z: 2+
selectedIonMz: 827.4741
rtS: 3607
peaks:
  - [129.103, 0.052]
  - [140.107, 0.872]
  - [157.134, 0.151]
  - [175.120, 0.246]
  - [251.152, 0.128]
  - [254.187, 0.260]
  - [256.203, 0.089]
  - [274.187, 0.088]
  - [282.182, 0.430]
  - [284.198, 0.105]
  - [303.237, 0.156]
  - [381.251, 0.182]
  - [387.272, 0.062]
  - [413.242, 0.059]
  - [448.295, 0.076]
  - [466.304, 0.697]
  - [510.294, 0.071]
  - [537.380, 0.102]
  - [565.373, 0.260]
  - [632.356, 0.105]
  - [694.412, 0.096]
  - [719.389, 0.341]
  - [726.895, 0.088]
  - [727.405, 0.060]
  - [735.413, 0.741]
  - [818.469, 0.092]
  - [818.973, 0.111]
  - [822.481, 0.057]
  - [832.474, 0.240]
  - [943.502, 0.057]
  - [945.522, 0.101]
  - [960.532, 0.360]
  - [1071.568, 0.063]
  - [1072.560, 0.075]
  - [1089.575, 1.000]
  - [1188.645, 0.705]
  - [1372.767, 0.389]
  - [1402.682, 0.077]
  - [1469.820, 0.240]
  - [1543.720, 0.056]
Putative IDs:
- K(prop)PK(prop)VEQLSNMIVR, fairly confident, 90%
Calculated mass: 1652.9284 Da; Explained intensity: 83%; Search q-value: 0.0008; Residues the ladder does not order: N9-M10
Fragment ions:
157.13	a1
175.12	y1
254.19	a2
256.20	internal-K(prop)V-28
274.19	y2
282.18	b2
284.20	internal-K(prop)V
381.25	internal-PK(prop)V
387.27	y3
413.24	internal-K(prop)VE
448.30	b3-18
466.30	b3
510.29	internal-PK(prop)VE
537.38	a4
565.37	b4
632.36	y5
694.41	b5
719.39	y6
726.90	y12-17(2+)
735.41	y12(2+)
818.47	prec-18(2+)
818.97	prec-18(2+) isotope
822.48	b6
832.47	y7
943.50	y8-17
960.53	y8
1071.57	y9-18
1089.58	y9
1188.65	y10
1372.77	y11
1469.82	y12

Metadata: Sampled organism(s): Homo sapiens. The protease used was trypsin. Instrument: Q Exactive HF, HCD.